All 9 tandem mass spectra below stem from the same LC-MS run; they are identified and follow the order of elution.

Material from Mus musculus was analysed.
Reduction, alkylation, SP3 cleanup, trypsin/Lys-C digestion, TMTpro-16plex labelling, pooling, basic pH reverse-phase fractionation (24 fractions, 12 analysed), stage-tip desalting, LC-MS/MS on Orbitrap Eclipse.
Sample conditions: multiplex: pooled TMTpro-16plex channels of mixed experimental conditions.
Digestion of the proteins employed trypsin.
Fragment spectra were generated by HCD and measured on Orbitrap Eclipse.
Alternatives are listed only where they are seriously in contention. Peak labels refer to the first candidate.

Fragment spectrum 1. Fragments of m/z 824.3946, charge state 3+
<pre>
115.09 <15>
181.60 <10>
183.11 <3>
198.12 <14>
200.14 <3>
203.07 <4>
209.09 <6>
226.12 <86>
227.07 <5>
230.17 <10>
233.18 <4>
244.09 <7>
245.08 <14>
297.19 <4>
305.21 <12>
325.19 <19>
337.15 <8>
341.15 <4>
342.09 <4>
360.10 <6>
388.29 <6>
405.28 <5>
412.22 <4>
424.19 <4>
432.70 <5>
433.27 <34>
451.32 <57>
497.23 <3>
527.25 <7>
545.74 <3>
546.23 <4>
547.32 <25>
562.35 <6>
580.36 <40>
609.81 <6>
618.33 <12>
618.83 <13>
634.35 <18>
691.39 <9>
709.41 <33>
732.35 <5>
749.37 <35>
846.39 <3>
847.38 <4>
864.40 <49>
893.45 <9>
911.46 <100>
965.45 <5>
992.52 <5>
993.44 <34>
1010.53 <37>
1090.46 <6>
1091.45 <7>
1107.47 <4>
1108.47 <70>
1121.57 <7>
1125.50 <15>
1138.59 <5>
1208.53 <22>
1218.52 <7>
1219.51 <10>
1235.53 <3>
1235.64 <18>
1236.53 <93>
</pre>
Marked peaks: int. QP-CO = 198.12; int. SD = 203.07; int. QP = 226.12; int. DE-H2O = 227.07; int. DQ = 244.09; int. DE = 245.08; intact tag = 305.21; int. PQV = 325.19; int. DQP = 341.15; int. DDE-H2O = 342.09; int. DDE = 360.10; a(1)+ = 405.28; int. PQVS = 412.22; b(1)+ = 433.27; y(1)+ = 451.32; int. PQVSD = 527.25; b(2)+ = 547.32; y(2)-H2O+ = 562.35; y(2)+ = 580.36; y(8)-NH3++ = 609.81; y(8)++ = 618.33; y(8)++ isotope = 618.83; b(3)+ = 634.35; y(3)-H2O+ = 691.39; y(3)+ = 709.41; b(4)-NH3+ = 732.35; b(4)+ = 749.37; b(5)-H2O+ = 846.39; b(5)-NH3+ = 847.38; b(5)+ = 864.40; y(5)-H2O+ = 893.45; y(5)+ = 911.46; a(6)+ = 965.45; y(6)-H2O+ = 992.52; b(6)+ = 993.44; y(6)+ = 1010.53; b(7)-H2O+ = 1090.46; b(7)-NH3+ = 1091.45; b(7)+ = 1108.47; y(7)-NH3+ = 1121.57; y(7)+ = 1138.59; a(8)+ = 1208.53; b(8)-H2O+ = 1218.52; b(8)-NH3+ = 1219.51; y(8)+ = 1235.64; b(8)+ = 1236.53
Candidates, best first:
1. (tmtpro)-QNSDDEDQPQVSDEEK(tmtpro) - 99%
PTMs: a TMTpro tag on the N-terminus and a TMTpro tag on K16
Elemental formula: C88[13C]14H161N23[15N]4O43
Theoretical neutral mass: 2470.1593 Da
Matched intensity: 90%
Bond coverage: 14 of 15
Species: Mus musculus
Neutral mass: 2470.162 Da
Order not shown by the fragments: S12-D13

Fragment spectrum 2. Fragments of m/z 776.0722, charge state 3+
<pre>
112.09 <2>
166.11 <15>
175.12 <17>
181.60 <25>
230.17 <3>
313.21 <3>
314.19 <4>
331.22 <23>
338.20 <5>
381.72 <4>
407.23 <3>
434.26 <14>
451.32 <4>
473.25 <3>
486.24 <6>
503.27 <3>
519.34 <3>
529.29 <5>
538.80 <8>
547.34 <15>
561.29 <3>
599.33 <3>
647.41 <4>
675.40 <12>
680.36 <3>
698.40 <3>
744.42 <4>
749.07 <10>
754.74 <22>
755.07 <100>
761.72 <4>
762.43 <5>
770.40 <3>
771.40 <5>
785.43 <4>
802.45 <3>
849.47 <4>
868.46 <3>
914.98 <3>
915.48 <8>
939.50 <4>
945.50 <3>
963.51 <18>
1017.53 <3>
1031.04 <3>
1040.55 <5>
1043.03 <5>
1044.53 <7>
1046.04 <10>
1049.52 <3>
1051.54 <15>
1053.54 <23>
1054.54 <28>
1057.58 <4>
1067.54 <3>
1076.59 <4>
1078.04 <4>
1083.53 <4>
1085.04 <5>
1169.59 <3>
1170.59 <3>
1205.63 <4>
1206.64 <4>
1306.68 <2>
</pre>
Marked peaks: immonium R-NH3 = 112.09; y(2)++ = 166.11; y(1)+ = 175.12; y(2)-H2O+ = 313.21; y(2)-NH3+ = 314.19; y(2)+ = 331.22; b(1)+ = 434.26; y(4)-NH3+ = 486.24; y(4)+ = 503.27; a(2)+ = 519.34; y(10)-CH4SO++ = 529.29; b(2)+ = 547.34; y(10)++ = 561.29; y(5)-NH3+ = 599.33; a(3)+ = 647.41; b(3)+ = 675.40; y(6)-NH3+ = 698.40; b(4)-H2O+ = 744.42; parent-CH4SO+++ = 754.74; b(4)+ = 762.43; parent-NH3+++ = 770.40; y(7)-NH3+ = 785.43; y(7)+ = 802.45; b(5)+ = 849.47; b(6)-H2O+ = 945.50; b(6)+ = 963.51; y(10)-CH4SO+ = 1057.58; b(17)-H2O++ = 1067.54; b(7)+ = 1076.59; b(8)+ = 1205.63; b(8)+ isotope = 1206.64; b(9)+ = 1306.68
Candidates, best first:
1. (tmtpro)-EIQSSNLETAM(ox)SVIGDRR - 99%
PTMs: a TMTpro tag on the N-terminus and oxidation on M11
Elemental formula: C89[13C]7H165N27[15N]2O35S
Theoretical neutral mass: 2325.1919 Da
Matched intensity: 41%
Bond coverage: 13 of 17
Species: Mus musculus
Neutral mass: 2325.195 Da
Order not shown by the fragments: A10-M11, S12-I14, G15-D16

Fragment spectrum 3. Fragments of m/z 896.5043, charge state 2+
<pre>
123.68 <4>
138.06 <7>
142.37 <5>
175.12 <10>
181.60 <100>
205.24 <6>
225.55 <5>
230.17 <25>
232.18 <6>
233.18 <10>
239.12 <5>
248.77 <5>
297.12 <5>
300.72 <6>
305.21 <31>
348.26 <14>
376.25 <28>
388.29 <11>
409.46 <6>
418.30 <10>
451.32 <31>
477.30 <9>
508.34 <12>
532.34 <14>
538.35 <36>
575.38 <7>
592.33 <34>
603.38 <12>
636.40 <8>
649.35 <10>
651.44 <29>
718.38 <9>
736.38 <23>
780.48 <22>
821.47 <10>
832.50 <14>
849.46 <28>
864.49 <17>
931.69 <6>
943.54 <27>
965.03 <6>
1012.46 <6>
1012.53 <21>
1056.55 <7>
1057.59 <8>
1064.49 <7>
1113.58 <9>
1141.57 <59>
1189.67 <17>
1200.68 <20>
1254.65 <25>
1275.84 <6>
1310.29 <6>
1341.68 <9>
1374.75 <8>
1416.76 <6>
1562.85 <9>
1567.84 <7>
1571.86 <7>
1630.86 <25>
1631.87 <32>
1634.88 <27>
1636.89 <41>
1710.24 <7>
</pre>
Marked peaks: intact tag = 305.21; a(1)+ = 348.26; b(1)+ = 376.25; y(1)+ = 451.32; b(2)+ = 477.30; y(2)+ = 538.35; b(3)+ = 592.33; b(4)+ = 649.35; y(3)+ = 651.44; b(5)+ = 736.38; y(4)+ = 780.48; a(6)+ = 821.47; b(6)+ = 849.46; y(5)+ = 943.54; b(7)+ = 1012.53; a(8)+ = 1113.58; b(8)+ = 1141.57; y(8)+ = 1200.68; b(9)+ = 1254.65; b(10)+ = 1341.68; y(10)+ = 1416.76
Candidates, best first:
1. (tmtpro)-ATDGSLYEISK(tmtpro) - 99%
PTMs: a TMTpro tag on the N-terminus and a TMTpro tag on K11
Elemental formula: C67[13C]14H132N14[15N]4O26
Theoretical neutral mass: 1790.9911 Da
Matched intensity: 47%
Bond coverage: 10 of 10
Species: Mus musculus
Neutral mass: 1790.994 Da
Order not shown by the fragments: none

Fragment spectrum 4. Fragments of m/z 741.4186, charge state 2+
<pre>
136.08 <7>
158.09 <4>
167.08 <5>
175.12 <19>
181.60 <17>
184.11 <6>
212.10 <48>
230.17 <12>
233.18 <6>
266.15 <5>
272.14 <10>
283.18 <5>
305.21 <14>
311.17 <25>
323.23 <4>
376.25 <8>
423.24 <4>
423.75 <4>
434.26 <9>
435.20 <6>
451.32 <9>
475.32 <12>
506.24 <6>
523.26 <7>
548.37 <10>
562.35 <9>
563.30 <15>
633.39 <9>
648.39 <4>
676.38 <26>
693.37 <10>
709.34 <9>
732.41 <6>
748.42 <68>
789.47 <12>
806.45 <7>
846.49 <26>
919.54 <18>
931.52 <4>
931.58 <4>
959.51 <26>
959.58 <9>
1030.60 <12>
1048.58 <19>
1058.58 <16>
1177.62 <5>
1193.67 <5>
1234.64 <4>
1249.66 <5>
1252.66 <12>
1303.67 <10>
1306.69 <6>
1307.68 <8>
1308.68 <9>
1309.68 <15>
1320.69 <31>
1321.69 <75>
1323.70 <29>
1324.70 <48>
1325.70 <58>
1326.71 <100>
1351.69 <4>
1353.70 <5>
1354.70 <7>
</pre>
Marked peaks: immonium Y = 136.08; y(1)-NH3+ = 158.09; y(1)+ = 175.12; y(2)-NH3+ = 272.14; intact tag = 305.21; b(1)+ = 434.26; y(3)-NH3+ = 435.20; y(4)-NH3+ = 506.24; y(4)+ = 523.26; b(2)+ = 563.30; a(3)+ = 648.39; b(3)+ = 676.38; y(6)+ = 693.37; parent-H2O++ = 732.41; b(4)+ = 789.47; y(7)+ = 806.45; b(5)+ = 846.49; y(8)+ = 919.54; a(6)+ = 931.58; b(6)+ = 959.58; y(9)+ = 1048.58; b(8)+ = 1193.67
Candidates, best first:
1. (tmtpro)-EELIGIAYNR - 99%
PTMs: a TMTpro tag on the N-terminus
Elemental formula: C60[13C]7H109N15[15N]2O20
Theoretical neutral mass: 1480.8210 Da
Matched intensity: 24%
Bond coverage: 8 of 9
Species: Mus musculus
Neutral mass: 1480.823 Da
Order not shown by the fragments: A7-Y8

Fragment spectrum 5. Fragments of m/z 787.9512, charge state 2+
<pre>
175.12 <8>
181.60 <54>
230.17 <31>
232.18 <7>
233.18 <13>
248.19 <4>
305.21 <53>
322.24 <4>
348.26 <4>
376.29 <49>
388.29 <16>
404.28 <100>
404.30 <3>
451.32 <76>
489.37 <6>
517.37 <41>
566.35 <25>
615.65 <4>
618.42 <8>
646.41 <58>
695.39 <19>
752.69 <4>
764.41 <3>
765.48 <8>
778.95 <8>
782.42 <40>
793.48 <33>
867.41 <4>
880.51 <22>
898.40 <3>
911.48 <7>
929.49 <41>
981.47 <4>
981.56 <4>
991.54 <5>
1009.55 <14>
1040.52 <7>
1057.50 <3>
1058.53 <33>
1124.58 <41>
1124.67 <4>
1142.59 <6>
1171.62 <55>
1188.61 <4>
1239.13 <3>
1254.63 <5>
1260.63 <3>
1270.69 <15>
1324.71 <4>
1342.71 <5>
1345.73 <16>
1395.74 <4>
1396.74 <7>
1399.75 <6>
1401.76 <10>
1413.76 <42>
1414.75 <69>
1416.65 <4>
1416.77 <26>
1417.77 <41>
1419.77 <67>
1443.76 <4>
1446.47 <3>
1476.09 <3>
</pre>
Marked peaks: intact tag = 305.21; a(1)+ = 376.29; b(1)+ = 404.28; y(1)+ = 451.32; a(2)+ = 489.37; b(2)+ = 517.37; y(2)+ = 566.35; a(3)+ = 618.42; b(3)+ = 646.41; y(3)+ = 695.39; y(4)-H2O+ = 764.41; a(4)+ = 765.48; parent-H2O++ = 778.95; y(4)+ = 782.42; b(4)+ = 793.48; b(5)+ = 880.51; y(5)-H2O+ = 911.48; y(5)+ = 929.49; a(6)+ = 981.56; b(6)-H2O+ = 991.54; b(6)+ = 1009.55; y(6)-H2O+ = 1040.52; y(6)+ = 1058.53; b(7)+ = 1124.58; y(7)+ = 1171.62
Candidates, best first:
1. (tmtpro)-VIEFSEDK(tmtpro) - 99%
PTMs: a TMTpro tag on the N-terminus and a TMTpro tag on K8
Elemental formula: C59[13C]14H117N11[15N]4O22
Theoretical neutral mass: 1573.8849 Da
Matched intensity: 59%
Bond coverage: 7 of 7
Species: Mus musculus
Neutral mass: 1573.888 Da
Order not shown by the fragments: none

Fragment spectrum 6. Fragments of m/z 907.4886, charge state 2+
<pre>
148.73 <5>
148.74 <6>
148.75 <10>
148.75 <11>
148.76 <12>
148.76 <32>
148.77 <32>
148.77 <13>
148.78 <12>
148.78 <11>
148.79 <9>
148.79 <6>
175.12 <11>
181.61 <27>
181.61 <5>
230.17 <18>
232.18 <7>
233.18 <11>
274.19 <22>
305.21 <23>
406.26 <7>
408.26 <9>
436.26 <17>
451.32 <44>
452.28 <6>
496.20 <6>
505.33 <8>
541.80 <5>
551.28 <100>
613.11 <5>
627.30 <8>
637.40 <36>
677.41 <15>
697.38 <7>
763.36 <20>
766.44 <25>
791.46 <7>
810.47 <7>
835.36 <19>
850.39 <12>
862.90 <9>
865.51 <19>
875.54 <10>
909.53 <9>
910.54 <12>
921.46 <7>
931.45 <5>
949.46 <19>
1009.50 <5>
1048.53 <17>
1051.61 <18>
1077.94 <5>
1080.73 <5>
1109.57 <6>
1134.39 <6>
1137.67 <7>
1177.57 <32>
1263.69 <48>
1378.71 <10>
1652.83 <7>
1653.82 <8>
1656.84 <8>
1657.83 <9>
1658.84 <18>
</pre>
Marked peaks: intact tag = 305.21; a(1)+ = 408.26; b(1)+ = 436.26; y(1)+ = 451.32; b(2)+ = 551.28; int. PDSVVE = 627.30; y(2)+ = 637.40; b(4)+ = 763.36; y(3)+ = 766.44; b(5)+ = 850.39; y(4)+ = 865.51; a(6)+ = 921.46; b(6)-H2O+ = 931.45; b(6)+ = 949.46; b(7)+ = 1048.53; y(6)+ = 1051.61; b(8)+ = 1177.57; y(8)+ = 1263.69; y(9)+ = 1378.71
Candidates, best first:
1. (tmtpro)-MDPDSVVEWK(tmtpro) - 99%
PTMs: a TMTpro tag on the N-terminus and a TMTpro tag on K10
Elemental formula: C69[13C]14H130N14[15N]4O24S
Theoretical neutral mass: 1812.9577 Da
Matched intensity: 50%
Bond coverage: 8 of 9
Species: Mus musculus
Neutral mass: 1812.963 Da
Order not shown by the fragments: P3-D4

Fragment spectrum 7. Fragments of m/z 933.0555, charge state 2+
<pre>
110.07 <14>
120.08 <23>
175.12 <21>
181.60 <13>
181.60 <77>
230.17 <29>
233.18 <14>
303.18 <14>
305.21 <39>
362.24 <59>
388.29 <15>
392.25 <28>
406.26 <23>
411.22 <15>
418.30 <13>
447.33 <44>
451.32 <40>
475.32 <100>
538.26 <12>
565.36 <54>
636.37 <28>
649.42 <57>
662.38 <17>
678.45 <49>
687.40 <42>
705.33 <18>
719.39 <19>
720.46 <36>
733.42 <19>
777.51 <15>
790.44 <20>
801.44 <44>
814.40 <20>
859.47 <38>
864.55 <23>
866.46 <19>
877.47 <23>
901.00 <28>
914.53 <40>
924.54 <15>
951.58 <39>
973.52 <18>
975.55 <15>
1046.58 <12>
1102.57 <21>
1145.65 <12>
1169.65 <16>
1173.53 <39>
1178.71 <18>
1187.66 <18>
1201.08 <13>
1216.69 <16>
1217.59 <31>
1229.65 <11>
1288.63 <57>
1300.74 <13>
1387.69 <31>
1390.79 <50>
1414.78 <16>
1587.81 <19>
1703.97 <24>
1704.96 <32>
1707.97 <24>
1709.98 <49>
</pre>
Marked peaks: intact tag = 305.21; b(1)+ = 362.24; a(2)+ = 447.33; y(1)+ = 451.32; b(2)+ = 475.32; y(2)+ = 565.36; y(3)+ = 678.45; b(4)+ = 687.40; y(4)+ = 777.51; b(5)+ = 801.44; y(5)+ = 864.55; b(6)+ = 914.53; parent-NH3++ = 924.54; y(6)+ = 951.58; b(9)-H2O+ = 1169.65; y(8)+ = 1178.71; b(9)+ = 1187.66; b(10)+ = 1300.74; y(10)+ = 1390.79; b(11)+ = 1414.78
Candidates, best first:
1. (tmtpro)-GLPDNISSVLNK(tmtpro) - 99%
PTMs: a TMTpro tag on the N-terminus and a TMTpro tag on K12
Elemental formula: C70[13C]14H143N17[15N]4O25
Theoretical neutral mass: 1864.0915 Da
Matched intensity: 41%
Bond coverage: 10 of 11
Species: Mus musculus
Neutral mass: 1864.096 Da
Order not shown by the fragments: P3-D4
Probably co-isolated: (tmtpro)-TPESFVLADM(ox)PVRPEWHELPNQEWSEQR [z=4] - y(1)+ = 175.12; y(2)+ = 303.18; y(5)+ = 705.33; b(4)+ = 719.39; b(5)+ = 866.46; y(9)+ = 1173.53

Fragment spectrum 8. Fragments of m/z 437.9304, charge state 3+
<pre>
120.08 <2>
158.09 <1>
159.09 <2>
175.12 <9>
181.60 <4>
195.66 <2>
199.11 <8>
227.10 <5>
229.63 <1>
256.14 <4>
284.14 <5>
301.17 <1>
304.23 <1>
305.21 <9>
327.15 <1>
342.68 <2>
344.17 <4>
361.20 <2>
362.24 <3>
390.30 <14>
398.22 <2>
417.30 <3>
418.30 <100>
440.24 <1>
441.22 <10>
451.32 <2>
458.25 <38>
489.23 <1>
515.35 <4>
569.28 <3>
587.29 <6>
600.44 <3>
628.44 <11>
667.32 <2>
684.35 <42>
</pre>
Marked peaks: y(1)-NH3+ = 158.09; immonium W = 159.09; y(1)+ = 175.12; int. PE-CO = 199.11; int. PE = 227.10; y(3)++ = 229.63; int. PW-CO = 256.14; int. PW = 284.14; intact tag = 305.21; y(5)++ = 342.68; y(2)-NH3+ = 344.17; y(2)+ = 361.20; a(1)+ = 390.30; b(1)+ = 418.30; y(3)-H2O+ = 440.24; y(3)-NH3+ = 441.22; y(3)+ = 458.25; b(2)+ = 515.35; y(4)-H2O+ = 569.28; y(4)+ = 587.29; a(3)+ = 600.44; b(3)+ = 628.44; y(5)-NH3+ = 667.32; y(5)+ = 684.35
Candidates, best first:
1. (tmtpro)-LPLPEPWR - 99%
PTMs: a TMTpro tag on the N-terminus
Elemental formula: C57[13C]7H99N13[15N]2O14
Theoretical neutral mass: 1310.7671 Da
Matched intensity: 93%
Bond coverage: 7 of 7
Species: Mus musculus
Neutral mass: 1310.769 Da
Order not shown by the fragments: none

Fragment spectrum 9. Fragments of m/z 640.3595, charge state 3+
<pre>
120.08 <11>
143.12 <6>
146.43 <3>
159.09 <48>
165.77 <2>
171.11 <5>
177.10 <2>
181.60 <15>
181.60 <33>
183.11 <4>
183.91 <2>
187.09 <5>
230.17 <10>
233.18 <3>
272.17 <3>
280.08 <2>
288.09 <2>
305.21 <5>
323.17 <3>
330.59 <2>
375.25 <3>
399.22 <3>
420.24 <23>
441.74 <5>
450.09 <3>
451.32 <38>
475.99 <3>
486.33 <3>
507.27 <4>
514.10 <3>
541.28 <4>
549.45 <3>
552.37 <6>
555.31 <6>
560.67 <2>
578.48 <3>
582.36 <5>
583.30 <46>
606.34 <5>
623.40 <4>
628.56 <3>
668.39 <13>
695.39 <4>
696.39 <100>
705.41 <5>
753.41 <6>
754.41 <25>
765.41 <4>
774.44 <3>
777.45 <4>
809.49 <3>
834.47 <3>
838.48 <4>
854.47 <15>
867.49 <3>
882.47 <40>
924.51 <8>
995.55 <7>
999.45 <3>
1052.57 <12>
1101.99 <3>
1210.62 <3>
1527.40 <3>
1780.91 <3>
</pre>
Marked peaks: int. LG-CO = 143.12; immonium W = 159.09; int. LG = 171.11; intact tag = 305.21; int. LGLD = 399.22; b(1)+ = 420.24; y(1)+ = 451.32; a(2)+ = 555.31; y(2)+ = 582.36; b(2)+ = 583.30; a(3)+ = 668.39; b(3)+ = 696.39; y(4)+ = 754.41; a(4)+ = 854.47; y(5)+ = 867.49; b(4)+ = 882.47; y(6)+ = 924.51; b(5)+ = 995.55; b(6)+ = 1052.57
Candidates, best first:
1. (tmtpro)-DYLWLGLDGMK(tmtpro) - 99%
PTMs: a TMTpro tag on the N-terminus and a TMTpro tag on K11
Elemental formula: C77[13C]14H141N15[15N]4O23S
Theoretical neutral mass: 1918.0520 Da
Matched intensity: 66%
Bond coverage: 9 of 10
Species: Mus musculus
Neutral mass: 1918.057 Da
Order not shown by the fragments: D8-G9